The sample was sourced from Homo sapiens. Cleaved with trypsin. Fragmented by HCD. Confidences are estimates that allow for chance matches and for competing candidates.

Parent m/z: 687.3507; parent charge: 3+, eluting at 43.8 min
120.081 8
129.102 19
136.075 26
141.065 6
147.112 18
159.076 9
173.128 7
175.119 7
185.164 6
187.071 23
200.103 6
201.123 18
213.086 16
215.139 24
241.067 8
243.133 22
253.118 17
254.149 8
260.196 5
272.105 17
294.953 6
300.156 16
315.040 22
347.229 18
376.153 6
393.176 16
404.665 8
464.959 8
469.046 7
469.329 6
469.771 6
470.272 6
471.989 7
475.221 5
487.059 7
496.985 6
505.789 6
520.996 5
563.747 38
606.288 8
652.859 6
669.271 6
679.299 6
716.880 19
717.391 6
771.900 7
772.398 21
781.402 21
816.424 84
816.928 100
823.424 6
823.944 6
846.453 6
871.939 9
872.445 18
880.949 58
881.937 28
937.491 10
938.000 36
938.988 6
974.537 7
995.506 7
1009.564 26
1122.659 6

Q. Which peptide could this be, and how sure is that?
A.
- ADLEAQQ[Deamidated]ESLKEEQLSLK | 0.90
- ADLEAQ[Deamidated]QESLKEEQLSLK | 0.10
These differ only in where the modification sits.

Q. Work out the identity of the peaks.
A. y1 = 147.112 | y2 = 260.196 | y3 = 347.229 | y7 = 846.453 | y8 = 974.537 | y12^2+ = 716.880 | y14^2+ = 816.424 | y15^2+ = 880.949 | y16^2+ = 937.491 | b2 = 187.071 | b3 = 300.156 | y1-18 = 129.102 | y13-18^2+ = 771.900 | y13-17^2+ = 772.398 | y15-18^2+ = 871.939 | a2 = 159.076 | y14^2+ iso1 = 816.928 | y15-18^2+ iso1 = 872.445

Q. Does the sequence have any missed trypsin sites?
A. Cleavage was missed after K11, for a total of 1.

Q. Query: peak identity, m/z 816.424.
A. Ion y14^2+ is the peak at m/z 816.424: the last 14 residues (AQQESLKEEQLSLK), charge 2+.